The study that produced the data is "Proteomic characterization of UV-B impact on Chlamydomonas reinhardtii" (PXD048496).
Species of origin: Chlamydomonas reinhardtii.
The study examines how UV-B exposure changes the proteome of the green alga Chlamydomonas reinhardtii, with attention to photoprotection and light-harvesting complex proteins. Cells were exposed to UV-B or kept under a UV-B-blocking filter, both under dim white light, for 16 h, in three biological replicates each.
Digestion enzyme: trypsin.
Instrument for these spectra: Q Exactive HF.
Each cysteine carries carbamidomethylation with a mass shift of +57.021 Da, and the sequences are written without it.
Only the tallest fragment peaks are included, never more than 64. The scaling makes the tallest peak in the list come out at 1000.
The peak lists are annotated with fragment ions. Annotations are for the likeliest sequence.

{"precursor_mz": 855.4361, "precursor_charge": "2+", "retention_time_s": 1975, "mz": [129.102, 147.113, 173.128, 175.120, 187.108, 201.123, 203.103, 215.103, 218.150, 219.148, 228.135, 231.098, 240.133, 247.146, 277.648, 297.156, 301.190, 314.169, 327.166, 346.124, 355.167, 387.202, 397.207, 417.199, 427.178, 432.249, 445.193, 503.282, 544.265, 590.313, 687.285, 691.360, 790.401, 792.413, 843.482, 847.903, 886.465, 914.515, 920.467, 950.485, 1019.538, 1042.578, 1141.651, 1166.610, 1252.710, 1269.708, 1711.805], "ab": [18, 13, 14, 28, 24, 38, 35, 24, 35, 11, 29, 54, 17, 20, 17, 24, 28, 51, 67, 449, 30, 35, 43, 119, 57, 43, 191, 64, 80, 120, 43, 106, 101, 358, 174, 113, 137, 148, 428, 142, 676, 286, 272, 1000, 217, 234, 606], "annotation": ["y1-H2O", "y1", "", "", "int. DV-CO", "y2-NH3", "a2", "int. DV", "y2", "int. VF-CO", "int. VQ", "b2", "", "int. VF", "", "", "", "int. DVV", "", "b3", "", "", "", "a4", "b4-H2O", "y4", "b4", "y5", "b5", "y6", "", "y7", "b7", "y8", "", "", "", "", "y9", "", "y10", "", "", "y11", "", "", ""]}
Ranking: {"TEDVVFVQTTSADVAK": "very high"}
Mods: none; Molecular formula: C74H120N18O28; Backbone bonds with an ion: 13 of 15; Taxon: Chlamydomonas reinhardtii